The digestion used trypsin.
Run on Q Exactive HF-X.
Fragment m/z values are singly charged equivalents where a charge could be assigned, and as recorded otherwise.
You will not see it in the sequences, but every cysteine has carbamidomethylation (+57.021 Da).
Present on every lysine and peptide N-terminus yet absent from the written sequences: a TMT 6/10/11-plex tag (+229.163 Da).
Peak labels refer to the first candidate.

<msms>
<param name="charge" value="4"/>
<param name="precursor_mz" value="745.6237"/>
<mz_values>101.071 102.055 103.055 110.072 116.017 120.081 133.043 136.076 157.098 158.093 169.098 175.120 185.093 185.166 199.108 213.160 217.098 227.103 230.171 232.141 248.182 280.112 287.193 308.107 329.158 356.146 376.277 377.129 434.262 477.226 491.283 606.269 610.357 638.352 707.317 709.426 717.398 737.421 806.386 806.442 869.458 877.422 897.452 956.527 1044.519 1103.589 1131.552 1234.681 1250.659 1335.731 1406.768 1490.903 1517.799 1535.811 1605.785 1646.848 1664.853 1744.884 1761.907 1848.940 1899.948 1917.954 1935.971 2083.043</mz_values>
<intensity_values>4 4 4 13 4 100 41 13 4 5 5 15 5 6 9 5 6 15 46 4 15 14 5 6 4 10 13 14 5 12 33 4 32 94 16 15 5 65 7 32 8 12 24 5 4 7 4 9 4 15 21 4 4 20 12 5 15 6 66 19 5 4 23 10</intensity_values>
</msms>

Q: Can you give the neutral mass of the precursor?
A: Mass (neutral) 2978.466 Da, computed as (m/z − 1.00728) × 4.

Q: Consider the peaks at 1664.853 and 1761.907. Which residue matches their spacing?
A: Between the peaks lies a gap of 97.054, matching proline (P), for which the residue mass is 97.053.

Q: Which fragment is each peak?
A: {"102.06": "imm E", "120.08": "imm F", "133.04": "imm C(cam)", "157.10": "internal-SP-CO", "158.09": "y1-NH3", "175.12": "y1", "185.09": "internal-SP", "199.11": "internal-PE-CO", "227.10": "internal-PE", "230.17": "intact tag", "232.14": "y2", "280.11": "internal-CF-CO", "287.19": "b1", "308.11": "internal-CF", "329.16": "y3-NH3", "356.15": "internal-PEE", "434.26": "b2", "477.23": "y4", "491.28": "b3", "606.27": "y5", "610.36": "a4", "638.35": "b4", "707.32": "y6", "709.43": "a5", "737.42": "b5", "806.39": "y7", "869.46": "a6", "877.42": "y8", "897.45": "b6", "1044.52": "b7", "1131.55": "b8", "1234.68": "y9", "1335.73": "y10", "1406.77": "y11", "1517.80": "y12-H2O", "1535.81": "y12", "1646.85": "y13-H2O", "1664.85": "y13", "1744.88": "y14-NH3", "1761.91": "y14", "1848.94": "y15", "1917.95": "y16-H2O", "1935.97": "y16", "2083.04": "y17"}

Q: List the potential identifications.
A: GFGFVCFSSPEEATKAVTEMNGR
Confidence: 99%
Next best: -

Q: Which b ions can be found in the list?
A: b1, b2, b3, b4, b5, b6, b7 and b8.

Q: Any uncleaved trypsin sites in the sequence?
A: The peptide has 1, after K15.